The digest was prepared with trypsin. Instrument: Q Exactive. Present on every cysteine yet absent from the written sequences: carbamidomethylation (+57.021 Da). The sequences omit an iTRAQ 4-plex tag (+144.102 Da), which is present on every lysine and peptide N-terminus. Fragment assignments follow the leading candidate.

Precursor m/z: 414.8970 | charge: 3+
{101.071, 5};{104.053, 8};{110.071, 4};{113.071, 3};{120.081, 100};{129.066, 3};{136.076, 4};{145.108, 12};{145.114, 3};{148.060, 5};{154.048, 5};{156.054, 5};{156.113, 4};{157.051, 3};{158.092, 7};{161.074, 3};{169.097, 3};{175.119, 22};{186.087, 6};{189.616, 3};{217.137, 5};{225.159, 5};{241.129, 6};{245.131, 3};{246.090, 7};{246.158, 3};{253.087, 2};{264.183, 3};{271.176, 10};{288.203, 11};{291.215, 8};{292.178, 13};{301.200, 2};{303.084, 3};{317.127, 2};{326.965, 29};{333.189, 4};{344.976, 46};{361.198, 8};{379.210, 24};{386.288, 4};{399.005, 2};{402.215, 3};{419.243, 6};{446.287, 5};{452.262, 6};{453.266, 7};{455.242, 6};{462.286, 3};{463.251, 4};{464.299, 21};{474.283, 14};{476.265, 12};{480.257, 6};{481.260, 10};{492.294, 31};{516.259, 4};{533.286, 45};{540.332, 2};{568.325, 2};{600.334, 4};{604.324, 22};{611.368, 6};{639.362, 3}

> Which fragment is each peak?
175.119 [y1], 288.203 [y2], 419.243 [y3], 476.265 [y4], 533.286 [y5], 604.324 [y6], 292.178 [b1], 379.210 [b2], 492.294 [b3], 639.362 [b4], 158.092 [y1-NH3], 271.176 [y2-NH3], 402.215 [y3-NH3], 516.259 [y5-NH3], 361.198 [b2-H2O], 474.283 [b3-H2O], 264.183 [a1], 464.299 [a3], 611.368 [a4], 101.071 [internal AG-CO], 129.066 [internal AG], 186.087 [internal AGG], 217.137 [internal ML-CO], 245.131 [internal ML], 246.090 [internal GGM], 317.127 [internal AGGM], 104.053 [imm M], 120.081 [imm F], 145.108 [intact tag]

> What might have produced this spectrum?
FSLFAGGMLR
Match confidence: almost certain

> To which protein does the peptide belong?
Transmembrane emp24 domain-containing protein 9 (Tmed9, Q99KF1), residues 129 to 138.